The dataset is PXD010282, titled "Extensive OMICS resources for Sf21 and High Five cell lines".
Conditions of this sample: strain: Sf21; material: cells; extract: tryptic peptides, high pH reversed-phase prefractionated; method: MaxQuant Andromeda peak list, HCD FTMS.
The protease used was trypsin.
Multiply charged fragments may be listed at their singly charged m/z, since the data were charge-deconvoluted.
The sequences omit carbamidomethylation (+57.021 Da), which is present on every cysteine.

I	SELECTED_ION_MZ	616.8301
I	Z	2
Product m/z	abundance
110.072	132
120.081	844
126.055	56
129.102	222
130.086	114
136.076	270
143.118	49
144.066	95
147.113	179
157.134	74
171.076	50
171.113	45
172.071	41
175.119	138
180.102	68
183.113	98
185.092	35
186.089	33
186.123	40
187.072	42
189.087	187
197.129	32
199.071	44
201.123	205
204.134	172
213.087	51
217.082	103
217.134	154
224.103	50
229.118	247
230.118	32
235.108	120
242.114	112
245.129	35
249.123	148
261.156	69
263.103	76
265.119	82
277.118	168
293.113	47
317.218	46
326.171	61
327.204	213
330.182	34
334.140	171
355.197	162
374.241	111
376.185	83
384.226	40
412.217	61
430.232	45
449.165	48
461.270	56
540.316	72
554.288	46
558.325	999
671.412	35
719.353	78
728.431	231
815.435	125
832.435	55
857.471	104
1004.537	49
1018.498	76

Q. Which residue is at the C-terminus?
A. Lysine, i.e. K.

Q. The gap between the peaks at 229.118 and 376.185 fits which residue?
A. The gap amounts to 147.067; the matching residue is phenylalanine (F) at residue mass 147.068.

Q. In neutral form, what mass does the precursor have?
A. 1231.646 Da, i.e. (m/z − 1.00728) × 2.

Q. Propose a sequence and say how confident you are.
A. LDFEGIPSGIGK
P(correct): 99%

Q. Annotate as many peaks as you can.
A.
- 147.113: y1
- 204.134: y2
- 317.218: y3
- 374.241: y4
- 461.270: y5
- 558.325: y6
- 671.412: y7
- 728.431: y8
- 857.471: y9
- 1004.537: y10
- 229.118: b2
- 376.185: b3
- 129.102: y1-H2O
- 130.086: y1-NH3
- 186.123: y2-H2O
- 540.316: y6-H2O
- 327.204: y7-H2O 2+
- 201.123: a2
- 143.118: int GI-CO
- 171.113: int GI
- 185.092: int PS
- 187.072: int EG
- 224.103: int PSG-H2O
- 235.108: int DF-CO
- 242.114: int PSG
- 249.123: int FE-CO
- 263.103: int DF
- 277.118: int FE
- 334.140: int FEG
- 355.197: int GIPS
- 412.217: int PSGIG
- 449.165: int DFEG
- 120.081: F immonium